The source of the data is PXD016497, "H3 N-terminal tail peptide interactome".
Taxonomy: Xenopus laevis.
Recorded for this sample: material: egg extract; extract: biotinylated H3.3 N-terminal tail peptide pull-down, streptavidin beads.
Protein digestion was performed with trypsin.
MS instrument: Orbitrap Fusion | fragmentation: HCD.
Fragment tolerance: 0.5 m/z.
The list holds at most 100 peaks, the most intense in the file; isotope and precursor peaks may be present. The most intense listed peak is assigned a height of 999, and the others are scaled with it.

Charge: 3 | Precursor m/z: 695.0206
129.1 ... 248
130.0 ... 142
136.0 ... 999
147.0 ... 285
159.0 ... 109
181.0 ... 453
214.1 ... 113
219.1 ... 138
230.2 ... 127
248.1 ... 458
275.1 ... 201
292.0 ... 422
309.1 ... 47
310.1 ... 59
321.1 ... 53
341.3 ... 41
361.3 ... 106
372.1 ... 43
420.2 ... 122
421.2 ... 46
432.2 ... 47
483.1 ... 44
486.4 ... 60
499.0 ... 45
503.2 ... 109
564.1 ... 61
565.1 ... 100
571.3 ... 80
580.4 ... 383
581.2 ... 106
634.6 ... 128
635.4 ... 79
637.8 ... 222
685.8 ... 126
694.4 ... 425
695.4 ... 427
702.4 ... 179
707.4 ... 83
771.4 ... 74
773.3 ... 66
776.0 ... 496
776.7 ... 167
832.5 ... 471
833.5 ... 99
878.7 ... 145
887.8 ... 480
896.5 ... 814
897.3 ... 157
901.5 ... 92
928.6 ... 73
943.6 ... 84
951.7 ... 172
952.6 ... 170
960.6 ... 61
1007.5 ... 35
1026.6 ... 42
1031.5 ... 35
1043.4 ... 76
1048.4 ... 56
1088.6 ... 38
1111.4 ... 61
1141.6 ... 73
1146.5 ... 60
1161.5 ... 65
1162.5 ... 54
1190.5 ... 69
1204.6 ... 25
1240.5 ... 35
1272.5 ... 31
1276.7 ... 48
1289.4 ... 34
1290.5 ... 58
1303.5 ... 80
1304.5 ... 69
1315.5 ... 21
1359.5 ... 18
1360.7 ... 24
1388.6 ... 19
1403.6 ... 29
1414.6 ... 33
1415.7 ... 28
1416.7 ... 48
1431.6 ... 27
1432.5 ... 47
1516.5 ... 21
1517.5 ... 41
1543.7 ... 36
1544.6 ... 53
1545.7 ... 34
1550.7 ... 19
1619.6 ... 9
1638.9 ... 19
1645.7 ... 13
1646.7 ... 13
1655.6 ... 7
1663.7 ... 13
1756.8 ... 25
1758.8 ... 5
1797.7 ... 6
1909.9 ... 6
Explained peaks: 129.1 is y1-18; 136.0 is imm(Y); 147.0 is y1; 181.0 is y3(2+); 248.1 is y2; 275.1 is b2-17; 292.0 is b2; 361.3 is y3; 420.2 is b3; 421.2 is b3 13C; 432.2 is y4; 503.2 is y5; 571.3 is y11-18(2+); 580.4 is y11(2+); 637.8 is y12(2+); 702.4 is y13(2+); 776.0 is y14(2+); 832.5 is y15(2+); 896.5 is y16(2+); 951.7 is y17-18(2+); 1141.6 is y11-18; 1403.6 is y13; 1550.7 is y14; 1663.7 is y15
Hits:
1. YQQLFEDLRGQSDAAITK - very strong
Mods: none; Precursor error: +0.9 ppm; Observed mass: 2082.040 Da